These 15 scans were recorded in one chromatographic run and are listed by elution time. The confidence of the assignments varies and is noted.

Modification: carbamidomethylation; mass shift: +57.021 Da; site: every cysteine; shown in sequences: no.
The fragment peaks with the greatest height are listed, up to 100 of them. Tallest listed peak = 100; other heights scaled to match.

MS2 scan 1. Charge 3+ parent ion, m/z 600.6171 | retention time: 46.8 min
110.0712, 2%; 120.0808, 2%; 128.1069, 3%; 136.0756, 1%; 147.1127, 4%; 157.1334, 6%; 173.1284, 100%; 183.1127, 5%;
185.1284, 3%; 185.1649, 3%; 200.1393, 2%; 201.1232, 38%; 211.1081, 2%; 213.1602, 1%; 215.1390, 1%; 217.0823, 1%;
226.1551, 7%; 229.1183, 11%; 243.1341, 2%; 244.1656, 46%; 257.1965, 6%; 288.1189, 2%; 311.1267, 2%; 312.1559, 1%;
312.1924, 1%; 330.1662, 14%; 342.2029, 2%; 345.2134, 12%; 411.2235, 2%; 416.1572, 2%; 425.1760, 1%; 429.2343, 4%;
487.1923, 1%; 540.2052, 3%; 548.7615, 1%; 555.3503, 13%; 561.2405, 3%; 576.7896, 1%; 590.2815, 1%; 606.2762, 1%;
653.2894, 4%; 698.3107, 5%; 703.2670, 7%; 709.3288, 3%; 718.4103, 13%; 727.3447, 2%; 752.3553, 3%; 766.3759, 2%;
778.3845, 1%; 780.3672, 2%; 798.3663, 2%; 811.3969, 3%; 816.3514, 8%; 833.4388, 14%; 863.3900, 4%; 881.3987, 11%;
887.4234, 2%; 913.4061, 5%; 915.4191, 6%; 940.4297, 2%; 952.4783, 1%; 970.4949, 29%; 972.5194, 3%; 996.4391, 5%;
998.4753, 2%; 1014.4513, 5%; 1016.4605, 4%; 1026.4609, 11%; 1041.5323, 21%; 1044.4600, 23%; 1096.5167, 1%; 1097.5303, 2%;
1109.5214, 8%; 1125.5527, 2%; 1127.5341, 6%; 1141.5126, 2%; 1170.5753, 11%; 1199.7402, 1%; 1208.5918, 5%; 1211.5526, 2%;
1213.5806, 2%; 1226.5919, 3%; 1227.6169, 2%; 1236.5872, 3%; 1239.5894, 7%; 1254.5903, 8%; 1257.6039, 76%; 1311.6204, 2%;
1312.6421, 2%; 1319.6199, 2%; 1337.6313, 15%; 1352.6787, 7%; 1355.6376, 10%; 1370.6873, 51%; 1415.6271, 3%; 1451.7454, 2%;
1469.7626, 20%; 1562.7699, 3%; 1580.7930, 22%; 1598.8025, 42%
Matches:
1. AIEAGFDGVEIHGANHY (85%)
Peaks accounted for: immonium H 110.07; immonium F 120.08; immonium Y 136.08; a2 157.13; b2 185.13; y3-NH3 416.16; y4-NH3 487.19; y10²⁺ 548.76; y5 561.24; y11²⁺ 606.28; y6 698.31; y7 811.40; y8 940.43; y10 1096.52; y11 1211.55; b12 1239.59; y13 1415.63

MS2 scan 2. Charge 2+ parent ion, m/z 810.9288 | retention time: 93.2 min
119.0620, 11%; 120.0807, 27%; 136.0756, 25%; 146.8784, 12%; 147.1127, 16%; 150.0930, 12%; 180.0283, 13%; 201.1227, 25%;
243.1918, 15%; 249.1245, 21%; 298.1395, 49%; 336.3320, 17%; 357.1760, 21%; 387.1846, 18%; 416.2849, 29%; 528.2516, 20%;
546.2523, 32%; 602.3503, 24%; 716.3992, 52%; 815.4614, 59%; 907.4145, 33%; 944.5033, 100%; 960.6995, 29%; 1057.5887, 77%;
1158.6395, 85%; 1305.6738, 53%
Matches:
1. DSIFTIEVNGEK(ac)VK (90%)
Peaks accounted for: immonium F 120.08; y1 147.11; internal SI 201.12; internal FT 249.12; b3-H2O 298.14; internal GEK(ac) 357.18; y3 416.28; b5-H2O 546.25; y5 602.35; y6 716.40; y7 815.46; y8 944.50; y9 1057.59; y10 1158.64

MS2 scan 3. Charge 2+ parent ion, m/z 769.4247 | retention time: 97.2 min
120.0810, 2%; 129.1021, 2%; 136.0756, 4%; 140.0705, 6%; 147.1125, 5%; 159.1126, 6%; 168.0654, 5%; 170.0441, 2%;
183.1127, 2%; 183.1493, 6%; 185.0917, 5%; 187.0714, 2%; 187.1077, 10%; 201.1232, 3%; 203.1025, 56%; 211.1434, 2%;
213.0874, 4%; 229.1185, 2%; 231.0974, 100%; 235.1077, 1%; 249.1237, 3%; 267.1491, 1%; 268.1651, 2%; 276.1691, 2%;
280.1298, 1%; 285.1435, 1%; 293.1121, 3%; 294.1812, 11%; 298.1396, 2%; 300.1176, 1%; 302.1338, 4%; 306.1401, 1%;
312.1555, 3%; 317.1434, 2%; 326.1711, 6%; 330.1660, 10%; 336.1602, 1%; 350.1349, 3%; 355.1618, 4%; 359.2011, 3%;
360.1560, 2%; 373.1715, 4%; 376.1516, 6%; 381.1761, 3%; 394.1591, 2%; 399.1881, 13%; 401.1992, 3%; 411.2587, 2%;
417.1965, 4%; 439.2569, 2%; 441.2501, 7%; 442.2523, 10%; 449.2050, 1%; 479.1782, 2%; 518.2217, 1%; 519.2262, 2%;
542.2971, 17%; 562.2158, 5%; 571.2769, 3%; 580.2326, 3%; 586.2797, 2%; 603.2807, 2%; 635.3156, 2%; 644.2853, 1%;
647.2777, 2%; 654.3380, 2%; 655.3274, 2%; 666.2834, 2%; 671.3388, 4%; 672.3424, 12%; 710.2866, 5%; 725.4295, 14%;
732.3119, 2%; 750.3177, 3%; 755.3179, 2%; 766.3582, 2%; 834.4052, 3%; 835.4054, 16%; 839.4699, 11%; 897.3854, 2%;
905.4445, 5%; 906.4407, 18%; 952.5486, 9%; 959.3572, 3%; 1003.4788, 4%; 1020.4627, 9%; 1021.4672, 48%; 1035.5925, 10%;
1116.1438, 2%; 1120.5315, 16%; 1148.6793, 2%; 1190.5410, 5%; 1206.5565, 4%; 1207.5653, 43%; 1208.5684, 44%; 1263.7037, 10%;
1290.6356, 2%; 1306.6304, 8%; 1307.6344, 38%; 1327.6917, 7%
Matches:
1. PIDIM(ox)LNPLGVPSR (35%)
Peaks accounted for: a2 183.15; b2 211.14; b3 326.17; y3 359.20; a4 411.26; b4 439.26; y4-NH3 441.25; b5 586.28; y7 725.43; y8 839.47; y9 952.55; y10-CH4SO 1035.59; y11-CH4SO 1148.68; y12-CH4SO 1263.70; y12 1327.69

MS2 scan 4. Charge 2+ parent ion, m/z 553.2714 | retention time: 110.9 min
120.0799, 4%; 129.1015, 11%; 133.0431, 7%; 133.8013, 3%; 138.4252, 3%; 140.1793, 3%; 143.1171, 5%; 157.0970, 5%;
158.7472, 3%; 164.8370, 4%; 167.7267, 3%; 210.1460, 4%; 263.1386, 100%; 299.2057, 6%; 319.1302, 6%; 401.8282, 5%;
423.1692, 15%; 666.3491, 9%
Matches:
1. GVGIENICPF (65%)
Peaks accounted for: immonium F 120.08; a2 129.10; immonium C(cam) 133.04; b2 157.10; y2 263.14; y3 423.17; b7-NH3 666.35

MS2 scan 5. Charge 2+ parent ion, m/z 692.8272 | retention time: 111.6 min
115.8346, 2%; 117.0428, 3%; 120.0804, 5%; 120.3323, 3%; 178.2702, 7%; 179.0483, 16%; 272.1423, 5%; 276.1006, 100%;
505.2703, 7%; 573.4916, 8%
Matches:
1. LYIDEQTFVPC (90%)
Peaks accounted for: immonium F 120.08; y1 179.05; y2 276.10; b4 505.27

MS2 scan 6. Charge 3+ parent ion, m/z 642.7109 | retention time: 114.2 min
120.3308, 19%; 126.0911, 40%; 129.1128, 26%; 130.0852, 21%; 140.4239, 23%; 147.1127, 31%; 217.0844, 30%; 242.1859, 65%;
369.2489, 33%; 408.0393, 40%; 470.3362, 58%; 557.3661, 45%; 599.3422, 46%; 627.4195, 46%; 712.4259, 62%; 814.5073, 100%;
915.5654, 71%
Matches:
1. K(ac)VVTELALDTGTVSPLLK (25%)
2. (ac)-KVVTELALDTGTVSPLLK (15%)
Peaks accounted for (top candidate): immonium K(ac)-NH3 126.09; y1-NH3 130.09; y1 147.11; internal DT 217.08; a2 242.19; b3 369.25; y4 470.34; y5 557.37; b5 599.34; b6 712.43; y8 814.51; y9 915.57

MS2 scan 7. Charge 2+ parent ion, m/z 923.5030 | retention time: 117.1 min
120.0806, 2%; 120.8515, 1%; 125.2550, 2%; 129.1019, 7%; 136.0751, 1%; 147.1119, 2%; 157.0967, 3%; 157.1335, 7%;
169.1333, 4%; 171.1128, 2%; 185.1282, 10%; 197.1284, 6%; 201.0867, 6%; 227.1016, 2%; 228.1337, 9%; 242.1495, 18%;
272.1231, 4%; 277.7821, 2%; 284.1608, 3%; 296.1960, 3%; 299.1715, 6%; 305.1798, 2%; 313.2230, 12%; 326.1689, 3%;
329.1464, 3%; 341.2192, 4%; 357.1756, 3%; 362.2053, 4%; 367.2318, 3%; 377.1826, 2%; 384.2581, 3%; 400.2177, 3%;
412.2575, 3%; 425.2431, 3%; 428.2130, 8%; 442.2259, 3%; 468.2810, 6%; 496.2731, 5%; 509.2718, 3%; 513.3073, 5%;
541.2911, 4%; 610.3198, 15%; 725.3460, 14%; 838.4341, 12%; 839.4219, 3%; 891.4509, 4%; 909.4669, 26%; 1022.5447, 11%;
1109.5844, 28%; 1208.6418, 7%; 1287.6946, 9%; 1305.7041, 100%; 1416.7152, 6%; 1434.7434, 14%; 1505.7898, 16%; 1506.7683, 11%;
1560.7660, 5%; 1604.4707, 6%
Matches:
1. AIGVAEPVSIAIDTFGTGK (99%)
Peaks accounted for: immonium F 120.08; y1-H2O 129.10; y1 147.11; internal GV 157.10; a2 157.13; internal PV-CO 169.13; internal IG 171.11; b2 185.13; internal PV 197.13; internal AE 201.09; internal EP 227.10; internal GVA 228.13; b3 242.15; internal PVS 284.16; y3 305.18; a4 313.22; internal EPV 326.17; b4 341.22; internal GVAE 357.18; y4 362.21; a5 384.26; b5 412.26; internal PVSIA 468.28; y5 509.27; b6 541.29; y6 610.32; y7 725.35; y8 838.43; y9-H2O 891.45; y9 909.47; y10 1022.54; y11 1109.58; y12 1208.64; y13-H2O 1287.69; y13 1305.70; y14-H2O 1416.72; y14 1434.74; y15 1505.79

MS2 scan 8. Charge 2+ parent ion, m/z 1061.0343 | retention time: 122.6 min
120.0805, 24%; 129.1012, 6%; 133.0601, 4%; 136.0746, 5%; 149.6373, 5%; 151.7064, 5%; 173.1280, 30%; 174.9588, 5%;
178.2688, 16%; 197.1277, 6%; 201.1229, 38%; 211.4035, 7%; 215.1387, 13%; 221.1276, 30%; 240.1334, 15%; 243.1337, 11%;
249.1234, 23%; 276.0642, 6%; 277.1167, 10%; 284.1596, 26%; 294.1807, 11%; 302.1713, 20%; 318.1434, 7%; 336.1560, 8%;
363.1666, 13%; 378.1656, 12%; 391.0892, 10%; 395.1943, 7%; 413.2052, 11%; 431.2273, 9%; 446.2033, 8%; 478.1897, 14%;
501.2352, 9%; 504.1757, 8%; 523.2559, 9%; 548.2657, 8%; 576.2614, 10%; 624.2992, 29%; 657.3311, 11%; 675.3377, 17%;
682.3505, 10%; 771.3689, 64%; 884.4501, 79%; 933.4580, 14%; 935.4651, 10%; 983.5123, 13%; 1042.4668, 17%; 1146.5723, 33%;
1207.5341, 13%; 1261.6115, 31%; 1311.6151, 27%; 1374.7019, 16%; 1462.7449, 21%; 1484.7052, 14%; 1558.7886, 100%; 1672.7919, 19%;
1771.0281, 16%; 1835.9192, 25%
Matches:
1. TVTFNPSIDYVIFTNDFK (99%)
Peaks accounted for: immonium F 120.08; y1-H2O 129.10; immonium Y 136.07; a2 173.13; b2 201.12; internal TF-CO 221.13; internal TF 249.12; b3-H2O 284.16; y2 294.18; b3 302.17; internal TFN 363.17; internal DYV 378.17; internal PSID 413.21; b4-H2O 431.23; internal FNPS 446.20; internal FTND 478.19; y4 523.26; y5 624.30; internal PSIDYV 675.34; y6 771.37; y7 884.45; y8 983.51; y9 1146.57; y10 1261.61; y11 1374.70; y13 1558.79; y14 1672.79

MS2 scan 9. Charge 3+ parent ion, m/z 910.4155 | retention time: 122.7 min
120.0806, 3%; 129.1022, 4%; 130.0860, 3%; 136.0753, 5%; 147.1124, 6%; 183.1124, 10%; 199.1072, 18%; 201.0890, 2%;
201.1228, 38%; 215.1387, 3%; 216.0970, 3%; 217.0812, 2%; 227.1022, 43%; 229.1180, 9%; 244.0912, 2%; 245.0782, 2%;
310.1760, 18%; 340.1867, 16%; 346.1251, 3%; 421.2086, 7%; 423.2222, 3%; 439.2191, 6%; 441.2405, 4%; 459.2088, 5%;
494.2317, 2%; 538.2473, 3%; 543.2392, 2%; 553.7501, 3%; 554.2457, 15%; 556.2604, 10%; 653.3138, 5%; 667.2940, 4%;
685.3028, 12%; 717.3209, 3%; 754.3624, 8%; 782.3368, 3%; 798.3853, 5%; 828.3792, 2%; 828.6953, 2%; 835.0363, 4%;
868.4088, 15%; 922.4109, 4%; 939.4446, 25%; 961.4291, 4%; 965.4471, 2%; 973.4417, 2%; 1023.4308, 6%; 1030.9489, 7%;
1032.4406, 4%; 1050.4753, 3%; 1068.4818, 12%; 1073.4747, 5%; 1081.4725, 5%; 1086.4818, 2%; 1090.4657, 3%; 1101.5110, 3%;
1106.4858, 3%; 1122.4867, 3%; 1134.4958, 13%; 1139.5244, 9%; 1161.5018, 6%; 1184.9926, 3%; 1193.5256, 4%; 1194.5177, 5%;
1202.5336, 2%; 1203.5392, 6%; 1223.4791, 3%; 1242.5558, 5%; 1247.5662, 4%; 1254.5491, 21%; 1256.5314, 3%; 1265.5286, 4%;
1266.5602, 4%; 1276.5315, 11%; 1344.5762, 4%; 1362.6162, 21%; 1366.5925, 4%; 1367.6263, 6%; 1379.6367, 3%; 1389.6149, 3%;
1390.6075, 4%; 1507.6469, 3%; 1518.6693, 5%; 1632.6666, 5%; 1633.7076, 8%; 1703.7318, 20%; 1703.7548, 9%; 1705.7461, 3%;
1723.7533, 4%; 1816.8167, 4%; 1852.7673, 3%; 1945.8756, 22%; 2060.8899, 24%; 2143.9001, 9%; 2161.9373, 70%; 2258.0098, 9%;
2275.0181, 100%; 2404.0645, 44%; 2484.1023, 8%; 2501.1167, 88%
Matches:
1. EVPELTDEIANELDAEANTVDEYK + a sodium ion in place of a proton (+21.982 Da) (site open) (90%)
Peaks accounted for: y1-H2O 129.10; y1-NH3 130.09; immonium Y 136.08; y1 147.11; internal PE-CO 199.11; internal AE 201.09; a2 201.12; internal LT 215.14; internal NT 216.10; internal TD 217.08; internal PE 227.10; b2 229.12; internal DE 245.08; y2 310.18; internal PEL 340.19; internal TDE 346.13; y3-H2O 421.21; y3 439.22; internal ELTD 459.21; y4 554.25; internal PELTD 556.26; y5 653.31; internal PELTDE 685.30; y6 754.36; y7 868.41; y8-NH3 922.41; y8 939.44; y17²⁺ 973.44; y18²⁺ 1030.95; y9-H2O 1050.48; y9 1068.48; y19²⁺ 1081.47; y10-NH3 1122.49; y10 1139.52; y21-H2O²⁺ 1193.53; y21²⁺ 1202.53; y22-NH3²⁺ 1242.56; y11 1254.55; b12 1362.62; y12 1367.63; y13 1518.67; y15 1703.73; y16 1816.82; y17 1945.88; y18 2060.89; y19 2161.94; y20-NH3 2258.01; y20 2275.02; y21 2404.06; y22-NH3 2484.10; y22 2501.12

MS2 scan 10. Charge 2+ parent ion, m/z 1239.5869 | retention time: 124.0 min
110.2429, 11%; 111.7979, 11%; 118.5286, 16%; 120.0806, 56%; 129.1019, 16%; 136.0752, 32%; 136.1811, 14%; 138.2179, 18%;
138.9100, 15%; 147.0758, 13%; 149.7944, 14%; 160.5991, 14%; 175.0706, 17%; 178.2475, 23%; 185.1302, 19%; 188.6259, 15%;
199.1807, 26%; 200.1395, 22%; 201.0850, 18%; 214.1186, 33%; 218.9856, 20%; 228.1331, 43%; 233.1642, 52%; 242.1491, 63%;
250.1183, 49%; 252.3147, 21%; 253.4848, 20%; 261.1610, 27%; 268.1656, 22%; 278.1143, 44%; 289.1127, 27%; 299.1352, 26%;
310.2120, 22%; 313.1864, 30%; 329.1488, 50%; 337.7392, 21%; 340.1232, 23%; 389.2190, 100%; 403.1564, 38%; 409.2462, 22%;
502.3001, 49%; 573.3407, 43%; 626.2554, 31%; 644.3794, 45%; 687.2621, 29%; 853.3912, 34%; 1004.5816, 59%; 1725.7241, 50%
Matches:
1. FLQLAAENNCTVVNLSSSSNYF (90%)
Peaks accounted for: immonium F 120.08; immonium Y 136.08; a2 233.16; b2 261.16; internal SSN 289.11; internal QLA 313.19; y2 329.15; b3 389.22; b4 502.30; b5 573.34; b6 644.38; y6-NH3 687.26

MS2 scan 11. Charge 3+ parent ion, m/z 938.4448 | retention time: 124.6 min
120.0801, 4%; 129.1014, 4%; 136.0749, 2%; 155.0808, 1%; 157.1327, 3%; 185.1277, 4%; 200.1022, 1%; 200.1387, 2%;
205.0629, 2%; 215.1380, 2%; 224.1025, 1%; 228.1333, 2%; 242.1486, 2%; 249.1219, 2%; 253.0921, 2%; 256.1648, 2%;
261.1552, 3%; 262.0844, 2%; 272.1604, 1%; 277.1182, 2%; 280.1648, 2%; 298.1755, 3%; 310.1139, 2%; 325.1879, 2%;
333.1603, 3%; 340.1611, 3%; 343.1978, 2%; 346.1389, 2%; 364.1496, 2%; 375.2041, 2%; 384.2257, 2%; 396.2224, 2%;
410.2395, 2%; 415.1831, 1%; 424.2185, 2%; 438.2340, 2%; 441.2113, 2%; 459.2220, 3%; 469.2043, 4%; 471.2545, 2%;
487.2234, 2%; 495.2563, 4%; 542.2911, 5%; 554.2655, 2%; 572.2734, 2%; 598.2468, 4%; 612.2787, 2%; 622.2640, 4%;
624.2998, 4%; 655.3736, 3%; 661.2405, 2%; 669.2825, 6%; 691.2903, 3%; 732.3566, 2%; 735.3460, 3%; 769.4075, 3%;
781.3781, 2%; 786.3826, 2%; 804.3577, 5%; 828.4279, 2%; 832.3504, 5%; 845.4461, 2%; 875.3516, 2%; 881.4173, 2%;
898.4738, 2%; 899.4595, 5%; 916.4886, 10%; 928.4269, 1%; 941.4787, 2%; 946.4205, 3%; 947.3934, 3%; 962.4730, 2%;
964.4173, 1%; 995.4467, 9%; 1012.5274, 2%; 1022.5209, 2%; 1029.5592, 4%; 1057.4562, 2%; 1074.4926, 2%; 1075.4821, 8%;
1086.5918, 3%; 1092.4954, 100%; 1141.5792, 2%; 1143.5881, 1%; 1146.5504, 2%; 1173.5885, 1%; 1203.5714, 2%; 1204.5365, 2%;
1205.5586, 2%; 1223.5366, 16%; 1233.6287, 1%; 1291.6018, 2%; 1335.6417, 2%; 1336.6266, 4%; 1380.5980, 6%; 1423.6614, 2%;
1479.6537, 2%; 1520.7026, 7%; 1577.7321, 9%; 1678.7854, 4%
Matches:
1. EFSLKPM(ox)DSEEAVLQMNLLGHDFF (90%)
Peaks accounted for: immonium F 120.08; a2 249.12; b2 277.12; b3-H2O 346.14; b3 364.15; b4-H2O 459.22; y5 622.26; y6 735.35; y8 962.47; y10-H2O 1203.57; y10-NH3 1204.54; b12 1380.60; b13 1479.65

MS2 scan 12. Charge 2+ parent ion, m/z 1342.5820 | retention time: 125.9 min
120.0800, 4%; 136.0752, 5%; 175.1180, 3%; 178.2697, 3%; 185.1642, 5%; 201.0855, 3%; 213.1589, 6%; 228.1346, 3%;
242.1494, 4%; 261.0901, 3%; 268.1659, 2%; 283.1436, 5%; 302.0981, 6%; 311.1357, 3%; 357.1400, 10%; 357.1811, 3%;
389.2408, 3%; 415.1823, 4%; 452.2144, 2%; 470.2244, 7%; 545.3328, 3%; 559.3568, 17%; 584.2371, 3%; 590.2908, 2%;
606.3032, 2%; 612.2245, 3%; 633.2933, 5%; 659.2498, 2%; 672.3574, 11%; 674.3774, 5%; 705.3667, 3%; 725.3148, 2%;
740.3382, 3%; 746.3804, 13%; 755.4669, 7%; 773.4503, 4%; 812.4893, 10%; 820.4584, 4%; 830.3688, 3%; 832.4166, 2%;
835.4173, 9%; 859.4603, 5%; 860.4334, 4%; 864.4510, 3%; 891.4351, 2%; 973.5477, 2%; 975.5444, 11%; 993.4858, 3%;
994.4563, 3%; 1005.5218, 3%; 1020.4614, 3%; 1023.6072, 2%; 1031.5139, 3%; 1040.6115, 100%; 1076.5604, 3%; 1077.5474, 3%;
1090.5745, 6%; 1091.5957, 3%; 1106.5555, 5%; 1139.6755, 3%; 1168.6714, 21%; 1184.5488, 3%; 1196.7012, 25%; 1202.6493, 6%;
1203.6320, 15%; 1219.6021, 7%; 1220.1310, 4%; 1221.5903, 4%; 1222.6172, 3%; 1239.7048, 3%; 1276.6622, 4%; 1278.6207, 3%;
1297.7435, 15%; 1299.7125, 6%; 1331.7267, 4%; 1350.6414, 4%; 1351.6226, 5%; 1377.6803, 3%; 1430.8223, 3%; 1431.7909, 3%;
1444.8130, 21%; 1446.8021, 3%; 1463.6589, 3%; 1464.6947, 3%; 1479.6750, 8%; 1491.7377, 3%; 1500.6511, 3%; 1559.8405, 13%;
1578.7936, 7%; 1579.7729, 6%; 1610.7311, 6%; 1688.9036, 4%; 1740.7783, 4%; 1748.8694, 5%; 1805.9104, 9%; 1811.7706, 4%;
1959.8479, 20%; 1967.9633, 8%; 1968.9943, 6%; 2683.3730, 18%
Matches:
1. YFDGELPAYQGPLHELDEEMEAM (30%)
Peaks accounted for: immonium F 120.08; immonium Y 136.08; a2 283.14; b2 311.14; a5 584.24; b5 612.22; b6 725.31; b10 1184.55; y13 1500.65; y17 1959.85

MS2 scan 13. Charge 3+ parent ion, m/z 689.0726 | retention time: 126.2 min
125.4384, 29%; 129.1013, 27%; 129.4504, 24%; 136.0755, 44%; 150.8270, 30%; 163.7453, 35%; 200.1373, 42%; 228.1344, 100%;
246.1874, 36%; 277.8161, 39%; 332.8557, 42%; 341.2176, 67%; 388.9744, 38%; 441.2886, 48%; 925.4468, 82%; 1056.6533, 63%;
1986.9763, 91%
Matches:
1. NILVIGAN(deam)GGVGSLLVQQLAK (60%)
Peaks accounted for: y1-H2O 129.10; a2 200.14; b2 228.13; b3 341.22; y10 1056.65

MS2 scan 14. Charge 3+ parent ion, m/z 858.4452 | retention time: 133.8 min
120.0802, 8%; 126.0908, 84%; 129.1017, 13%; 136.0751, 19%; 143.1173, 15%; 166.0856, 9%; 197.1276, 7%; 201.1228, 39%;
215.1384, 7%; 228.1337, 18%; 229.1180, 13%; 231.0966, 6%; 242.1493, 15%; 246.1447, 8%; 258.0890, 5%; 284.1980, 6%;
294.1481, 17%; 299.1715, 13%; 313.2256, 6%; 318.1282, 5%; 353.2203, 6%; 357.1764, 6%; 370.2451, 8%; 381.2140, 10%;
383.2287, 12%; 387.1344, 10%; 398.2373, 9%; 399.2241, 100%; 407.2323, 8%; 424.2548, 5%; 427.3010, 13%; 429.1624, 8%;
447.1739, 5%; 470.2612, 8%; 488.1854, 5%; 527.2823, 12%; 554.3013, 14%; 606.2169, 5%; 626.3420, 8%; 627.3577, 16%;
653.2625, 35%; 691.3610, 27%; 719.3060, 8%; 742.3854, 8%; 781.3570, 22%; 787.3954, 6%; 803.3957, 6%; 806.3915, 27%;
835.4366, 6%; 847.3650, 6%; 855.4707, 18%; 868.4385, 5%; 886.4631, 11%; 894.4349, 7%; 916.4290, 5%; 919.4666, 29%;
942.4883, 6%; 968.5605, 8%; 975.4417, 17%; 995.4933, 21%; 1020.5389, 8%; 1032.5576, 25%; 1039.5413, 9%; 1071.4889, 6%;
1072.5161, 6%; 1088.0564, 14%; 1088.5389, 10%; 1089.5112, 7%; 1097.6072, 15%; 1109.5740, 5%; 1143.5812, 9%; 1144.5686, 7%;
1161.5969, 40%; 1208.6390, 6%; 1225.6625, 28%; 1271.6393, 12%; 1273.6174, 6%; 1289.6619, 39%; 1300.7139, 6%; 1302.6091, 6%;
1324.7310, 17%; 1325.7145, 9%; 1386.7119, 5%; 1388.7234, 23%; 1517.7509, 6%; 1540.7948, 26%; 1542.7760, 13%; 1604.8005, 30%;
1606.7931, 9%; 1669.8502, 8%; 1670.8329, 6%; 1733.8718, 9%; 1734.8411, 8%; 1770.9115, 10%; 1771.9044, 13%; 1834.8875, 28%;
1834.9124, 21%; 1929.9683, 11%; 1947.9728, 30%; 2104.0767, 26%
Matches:
1. DLK(ac)AGVITESEVQEIIDHFIM(ox)K (90%)
Peaks accounted for: immonium F 120.08; immonium K(ac)-NH3 126.09; y1-H2O 129.10; immonium K(ac) 143.12; internal IT-H2O 197.13; a2 201.12; internal IT 215.14; internal VQ 228.13; b2 229.12; internal TE 231.10; internal K(ac)A 242.15; internal LK(ac) 284.20; y2 294.15; internal K(ac)AG 299.17; internal TES 318.13; internal EVQ 357.18; b3-H2O 381.21; internal K(ac)AGV 398.24; b3 399.22; y3 407.23; internal TESE 447.17; b4 470.26; b5 527.28; y4 554.30; y5-CH4SO 627.36; y5 691.36; y6-CH4SO 742.39; y6 806.39; y7-CH4SO 855.47; y7 919.47; y8-CH4SO 968.56; y8 1032.56; y19²⁺ 1088.06; y9-H2O 1143.58; y9-NH3 1144.57; y9 1161.60; y10-CH4SO 1225.66; y10-H2O 1271.64; y10 1289.66; y11-CH4SO 1324.73; y11 1388.72; y13-CH4SO 1540.79; y13 1604.80; y14-CH4SO 1669.85; y15 1834.89; y16-H2O 1929.97; y16 1947.97; y18 2104.08

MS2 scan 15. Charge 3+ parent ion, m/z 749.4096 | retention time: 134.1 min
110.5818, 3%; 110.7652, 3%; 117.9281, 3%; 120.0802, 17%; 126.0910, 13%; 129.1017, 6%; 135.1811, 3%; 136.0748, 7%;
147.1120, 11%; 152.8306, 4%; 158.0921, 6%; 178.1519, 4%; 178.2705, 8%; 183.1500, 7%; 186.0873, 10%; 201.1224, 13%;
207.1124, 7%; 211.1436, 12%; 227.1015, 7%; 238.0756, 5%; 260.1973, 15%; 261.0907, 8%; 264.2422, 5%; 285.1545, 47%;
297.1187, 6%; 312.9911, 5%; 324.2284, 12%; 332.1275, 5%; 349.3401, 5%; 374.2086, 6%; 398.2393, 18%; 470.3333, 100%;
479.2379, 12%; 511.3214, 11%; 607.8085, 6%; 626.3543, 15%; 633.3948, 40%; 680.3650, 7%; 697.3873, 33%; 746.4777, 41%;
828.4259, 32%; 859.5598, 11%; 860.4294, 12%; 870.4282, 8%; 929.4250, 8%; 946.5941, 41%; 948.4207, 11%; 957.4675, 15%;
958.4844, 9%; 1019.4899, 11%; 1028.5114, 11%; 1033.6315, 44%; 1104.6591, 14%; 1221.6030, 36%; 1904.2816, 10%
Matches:
1. NK(ac)ILDAMEANASSILYPILK (70%)
2. (ac)-NKILDAMEANASSILYPILK (15%)
Peaks accounted for (top candidate): immonium K(ac)-NH3 126.09; y1-H2O 129.10; immonium Y 136.07; y1 147.11; internal AN-CO 158.09; internal PI-CO 183.15; internal AN 186.09; internal SI 201.12; internal PI 211.14; y2 260.20; internal ME 261.09; b2 285.15; internal PIL 324.23; internal AME 332.13; internal LYP 374.21; b3 398.24; y4 470.33; b8²⁺ 479.24; b4 511.32; b5 626.35; y5 633.39; b6-NH3 680.37; b6 697.39; y6 746.48; b7 828.43; y7 859.56; y8 946.59; b8 957.47; b9 1028.51; y9 1033.63; y10 1104.66

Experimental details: The biological material was derived from Staphylococcus aureus. The study asks how Staphylococcus aureus maintains population fitness in stationary phase after growth with excess glucose, proposing that acetate-induced protein damage triggers ClpXP-dependent cell death by degrading antioxidant capacity. Proteomes of a clpP mutant and wild type were compared in stationary phase, with three biological replicates per group. Digestion was done with trypsin. Spectra were acquired on Orbitrap Fusion Lumos.